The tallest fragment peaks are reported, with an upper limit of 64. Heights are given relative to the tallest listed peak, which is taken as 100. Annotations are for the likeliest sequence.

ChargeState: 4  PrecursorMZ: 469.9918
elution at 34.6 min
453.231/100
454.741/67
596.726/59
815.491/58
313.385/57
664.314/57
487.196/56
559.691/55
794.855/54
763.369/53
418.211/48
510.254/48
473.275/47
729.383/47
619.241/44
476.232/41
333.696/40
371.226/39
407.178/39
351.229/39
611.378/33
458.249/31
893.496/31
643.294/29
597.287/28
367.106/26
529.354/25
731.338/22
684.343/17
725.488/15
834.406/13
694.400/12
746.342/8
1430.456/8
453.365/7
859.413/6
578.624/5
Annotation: 763.369 y6 | 834.406 y7 +A | 371.226 b3 +LKE | 859.413 b7 | 746.342 y6-NH3
Potential peptides:
* LKELEDMIAAKEEAMR (strong)
Molecular formula: C79H137N21O27S2 | Share of listed intensity explained: 9% | From protein: Chemotaxis protein MotB (SAMN05444388_10823, A0A1M6PAU9) | Taxon: Flavobacterium johnsoniae

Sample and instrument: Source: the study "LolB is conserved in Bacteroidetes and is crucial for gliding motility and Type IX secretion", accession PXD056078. The sample comes from Flavobacterium johnsoniae. The peptides result from digestion with trypsin. These spectra were measured on timsTOF Pro.